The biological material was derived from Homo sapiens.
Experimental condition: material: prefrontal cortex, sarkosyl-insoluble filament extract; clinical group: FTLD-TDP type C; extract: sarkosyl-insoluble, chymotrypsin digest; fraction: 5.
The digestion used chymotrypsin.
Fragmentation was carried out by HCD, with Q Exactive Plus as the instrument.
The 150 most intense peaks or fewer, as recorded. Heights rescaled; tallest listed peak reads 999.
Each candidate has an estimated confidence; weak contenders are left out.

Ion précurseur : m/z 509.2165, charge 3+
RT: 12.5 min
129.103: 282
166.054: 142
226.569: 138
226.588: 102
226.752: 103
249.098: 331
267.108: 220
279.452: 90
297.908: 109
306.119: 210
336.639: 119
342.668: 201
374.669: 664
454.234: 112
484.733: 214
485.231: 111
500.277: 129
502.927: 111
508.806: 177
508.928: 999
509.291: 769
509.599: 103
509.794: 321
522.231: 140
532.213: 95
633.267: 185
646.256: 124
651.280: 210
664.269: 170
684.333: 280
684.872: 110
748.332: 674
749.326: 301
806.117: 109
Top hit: EHGPENNPERAEM(+15.99) (very strong)
Calculated monoisotopic mass: 1524.6263 Da; Explained intensity: 45%; Protein match: Ryanodine receptor 2 (RYR2, Q92736); Peptide ends: one end was not made by the enzyme
Fragment annotation: 166.05 = y1; 249.10 = b2-H2O; 267.11 = b2; 306.12 = b3-H2O; 342.67 = y6-CH4SO²⁺; 374.67 = y6²⁺; 522.23 = y4; 532.21 = b5-H2O; 633.27 = y5-H2O; 646.26 = b6-H2O; 651.28 = y5; 664.27 = b6; 684.33 = y6-CH4SO; 748.33 = y6